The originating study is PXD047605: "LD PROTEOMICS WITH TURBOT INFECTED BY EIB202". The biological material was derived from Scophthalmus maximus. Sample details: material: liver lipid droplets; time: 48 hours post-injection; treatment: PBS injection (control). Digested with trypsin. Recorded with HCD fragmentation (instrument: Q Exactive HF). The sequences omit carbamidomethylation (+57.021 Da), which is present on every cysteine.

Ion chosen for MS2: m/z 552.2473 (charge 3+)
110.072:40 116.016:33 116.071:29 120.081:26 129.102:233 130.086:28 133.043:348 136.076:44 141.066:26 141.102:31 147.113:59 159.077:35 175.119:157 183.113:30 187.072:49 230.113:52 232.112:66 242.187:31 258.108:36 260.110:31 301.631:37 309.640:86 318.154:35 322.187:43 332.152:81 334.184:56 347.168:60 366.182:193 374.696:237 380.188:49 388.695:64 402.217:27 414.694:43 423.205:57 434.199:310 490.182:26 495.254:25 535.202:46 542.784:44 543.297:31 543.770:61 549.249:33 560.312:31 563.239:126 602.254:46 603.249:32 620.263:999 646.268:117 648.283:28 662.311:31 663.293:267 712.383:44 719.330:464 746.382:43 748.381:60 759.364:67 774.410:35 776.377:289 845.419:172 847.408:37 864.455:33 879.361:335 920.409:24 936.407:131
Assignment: KLCM[Oxidation]NICVGESGDR
P(correct): 99%
Alternative assignments: -
Molecular formula: C64H111N21O24S3; Theoretical neutral mass: 1653.7273 Da; Precursor mass error: -4.4 ppm; Explained intensity: 65%; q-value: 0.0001; Residues whose order the peaks leave open: K1-L2, G12-D13
Interpreted peaks:
- immonium C(cam), 133.043
- GE-CO internal, 159.077
- y1, 175.119
- GE internal, 187.072
- b2, 242.187
- y6-H2O^2, 301.631
- b5^2, 332.152
- y3, 347.168
- b6^2, 388.695
- b3, 402.217
- y4, 434.199
- LCM[Oxidation]N internal, 535.202
- b4, 549.249
- y5, 563.239
- y6-H2O, 602.254
- y6, 620.263
- b5-NH3, 646.268
- b5, 663.293
- b6-CH4SO, 712.383
- y7, 719.330
- a6, 748.381
- b6, 776.377
- y8, 879.361
- b7, 936.407